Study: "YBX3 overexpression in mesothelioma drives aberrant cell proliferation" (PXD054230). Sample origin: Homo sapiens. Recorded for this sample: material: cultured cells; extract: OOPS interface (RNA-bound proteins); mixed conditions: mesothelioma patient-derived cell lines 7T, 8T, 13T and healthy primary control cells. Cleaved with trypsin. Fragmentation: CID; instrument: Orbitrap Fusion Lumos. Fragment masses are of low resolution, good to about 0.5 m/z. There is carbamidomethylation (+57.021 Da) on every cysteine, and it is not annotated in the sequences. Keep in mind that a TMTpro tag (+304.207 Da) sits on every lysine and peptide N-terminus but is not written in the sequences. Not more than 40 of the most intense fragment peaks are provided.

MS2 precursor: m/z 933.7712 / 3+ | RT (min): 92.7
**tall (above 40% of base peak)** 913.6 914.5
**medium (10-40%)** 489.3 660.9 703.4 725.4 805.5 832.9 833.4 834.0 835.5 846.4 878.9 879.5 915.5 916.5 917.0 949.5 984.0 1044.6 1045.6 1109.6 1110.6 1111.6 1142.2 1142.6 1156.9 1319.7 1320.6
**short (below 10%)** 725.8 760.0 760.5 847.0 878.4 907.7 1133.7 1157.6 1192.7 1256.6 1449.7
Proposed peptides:
1. TN(+0.98)TNVNCPIECFMPLDVQADR (uncertain, 40%)
2. TNTN(+0.98)VNCPIECFMPLDVQADR (outside chance, 35%)
3. TNTNVN(+0.98)CPIECFMPLDVQADR (outside chance, 15%)
These differ only in where the modification sits.
Taxon: Homo sapiens
Precursor neutral mass: 2798.292 Da
Peaks accounted for, assuming the first: 913.6: y8, 1109.6: b7, 1110.6: b7 M+1, 846.4: y14++, 1044.6: y9, 917.0: y15-H2O++, 835.5: b5, 878.9: b12++, 949.5: b6, 703.4: y6, 489.3: y4, 1320.6: b9 M+1, 1319.7: b9